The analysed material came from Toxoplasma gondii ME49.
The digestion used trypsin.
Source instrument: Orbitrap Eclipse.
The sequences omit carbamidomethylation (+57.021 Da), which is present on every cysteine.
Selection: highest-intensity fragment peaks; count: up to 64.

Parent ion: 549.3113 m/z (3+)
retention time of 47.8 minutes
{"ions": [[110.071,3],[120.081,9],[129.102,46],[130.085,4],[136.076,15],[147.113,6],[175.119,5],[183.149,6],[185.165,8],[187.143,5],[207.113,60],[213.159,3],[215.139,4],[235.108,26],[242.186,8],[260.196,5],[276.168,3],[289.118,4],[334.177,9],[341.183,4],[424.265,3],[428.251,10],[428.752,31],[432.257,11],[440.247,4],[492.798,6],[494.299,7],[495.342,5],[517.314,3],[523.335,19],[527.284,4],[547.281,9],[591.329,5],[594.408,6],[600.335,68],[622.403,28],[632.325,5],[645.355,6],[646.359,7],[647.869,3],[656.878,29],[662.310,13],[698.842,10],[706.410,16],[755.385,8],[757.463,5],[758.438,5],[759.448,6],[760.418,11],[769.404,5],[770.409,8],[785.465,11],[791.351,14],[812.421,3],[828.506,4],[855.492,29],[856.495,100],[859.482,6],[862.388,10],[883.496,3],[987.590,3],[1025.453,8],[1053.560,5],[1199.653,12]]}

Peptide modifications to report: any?
No, nothing to report.

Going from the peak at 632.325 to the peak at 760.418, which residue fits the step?
gap=128.093; residue=lysine (K); residue mass=128.095

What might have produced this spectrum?
SFVLPDKVKEDQIK, probability 0.99

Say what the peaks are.
mz,ion
147.113,y1
260.196,y2
632.325,y5
760.418,y6
859.482,y7
987.590,y8
494.299,y8^2+
1199.653,y10
600.335,y10^2+
656.878,y11^2+
706.410,y12^2+
235.108,b2
334.177,b3
129.102,y1-H2O
130.085,y1-NH3
242.186,y2-H2O
591.329,y10-H2O^2+
647.869,y11-H2O^2+
770.409,b7-NH3
207.113,a2
341.183,internal PDK
440.247,internal PDKV
120.081,immonium F

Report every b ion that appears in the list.
b2 and b3.

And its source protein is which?
Heat shock protein HSP28 (HSP28, S8F5A4), residues 234 to 247.